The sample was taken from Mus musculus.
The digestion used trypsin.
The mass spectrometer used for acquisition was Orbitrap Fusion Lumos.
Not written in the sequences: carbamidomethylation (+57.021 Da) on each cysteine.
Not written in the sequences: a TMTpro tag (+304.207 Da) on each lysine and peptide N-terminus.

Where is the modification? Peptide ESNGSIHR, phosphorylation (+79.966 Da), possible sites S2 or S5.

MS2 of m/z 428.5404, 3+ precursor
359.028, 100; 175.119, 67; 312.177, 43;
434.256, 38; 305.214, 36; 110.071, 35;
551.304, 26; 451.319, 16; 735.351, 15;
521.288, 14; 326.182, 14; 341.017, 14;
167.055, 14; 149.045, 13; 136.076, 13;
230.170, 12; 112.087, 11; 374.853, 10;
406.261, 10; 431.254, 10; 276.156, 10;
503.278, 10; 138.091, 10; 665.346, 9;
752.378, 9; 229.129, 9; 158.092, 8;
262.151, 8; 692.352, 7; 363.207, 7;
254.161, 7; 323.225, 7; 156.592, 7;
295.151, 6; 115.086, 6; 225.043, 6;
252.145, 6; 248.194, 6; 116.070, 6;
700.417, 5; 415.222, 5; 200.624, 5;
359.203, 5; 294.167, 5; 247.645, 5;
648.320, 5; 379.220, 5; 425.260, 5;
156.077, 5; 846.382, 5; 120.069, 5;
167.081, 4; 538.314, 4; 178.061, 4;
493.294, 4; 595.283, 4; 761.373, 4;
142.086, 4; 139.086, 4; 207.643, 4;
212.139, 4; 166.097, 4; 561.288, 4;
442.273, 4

Judged by b2 at 521.288 and b4 at 692.352, the fit is to S5 and not to S2. Answer: S5 (ESNGS[Phospho]IHR).

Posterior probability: 0.99
Identified fragments: 175.12 = y1, 312.18 = y2, 156.59 = y2^2, 425.26 = y3, 434.26 = b1, 521.29 = b2, 692.35 = b4, 158.09 = y1-17, 294.17 = y2-18, 295.15 = y2-17, 247.65 = y4-98^2, 551.30 = y5-98, 276.16 = y5-98^2, 665.35 = y6-98, 752.38 = y7-98, 503.28 = b2-18, 761.37 = b5-98, 406.26 = a1, 493.29 = a2, 110.07 = H immonium, 112.09 = R-17 immonium, 305.21 = tag ion